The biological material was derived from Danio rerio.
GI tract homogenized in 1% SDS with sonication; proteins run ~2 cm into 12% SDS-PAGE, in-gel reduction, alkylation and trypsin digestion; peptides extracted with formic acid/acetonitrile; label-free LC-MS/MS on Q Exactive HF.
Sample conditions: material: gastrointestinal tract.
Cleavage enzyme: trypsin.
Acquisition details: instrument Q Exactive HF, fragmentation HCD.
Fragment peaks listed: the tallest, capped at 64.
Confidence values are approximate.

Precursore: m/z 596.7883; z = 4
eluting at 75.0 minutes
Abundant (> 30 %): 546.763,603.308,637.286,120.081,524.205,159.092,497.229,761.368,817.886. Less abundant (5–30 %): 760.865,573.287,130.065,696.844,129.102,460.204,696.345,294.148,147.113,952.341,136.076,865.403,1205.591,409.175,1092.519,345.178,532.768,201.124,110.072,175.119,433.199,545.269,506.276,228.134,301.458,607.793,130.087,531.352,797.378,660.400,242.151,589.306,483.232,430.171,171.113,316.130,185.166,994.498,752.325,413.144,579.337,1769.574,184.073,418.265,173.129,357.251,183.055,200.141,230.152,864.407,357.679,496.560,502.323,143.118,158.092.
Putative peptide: NDRDNHIQVIWENILDDM[Oxidation]K
Chance of being right: 99%
Mods: oxidation on M18
Calculated monoisotopic mass: 2383.1227 Da
Precursor mass error: +0.6 ppm
Bond coverage: 12 of 18
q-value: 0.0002
Protein: Metalloendopeptidase (c6ast3, A0AB32TRG5)
Protein positions: 171-189
Observed mass: 2383.124 Da
Order taken from the database: N1-I7
Ions assigned: 110.072 -> Imm-H | 129.102 -> y1-18 | 130.087 -> y1-17 | 147.113 -> y1 | 159.092 -> Imm-W | 200.141 -> int(QV-28) | 228.134 -> int(QV) | 230.152 -> y2-64 | 242.151 -> int(IQ) | 294.148 -> y2 | 316.130 -> int(WE) | 345.178 -> y3-64 | 409.175 -> y3 | 430.171 -> int(WEN) | 433.199 -> b7^2 | 460.204 -> y4-64 | 497.229 -> b8^2 | 524.205 -> y4 | 546.763 -> b9^2 | 573.287 -> y5-64 | 603.308 -> b10^2 | 637.286 -> y5 | 696.345 -> b11^2 | 696.844 -> b11^2 isotope | 760.865 -> b12^2 | 761.368 -> b12^2 isotope | 817.886 -> b13^2 | 864.407 -> y7 | 1092.519 -> b9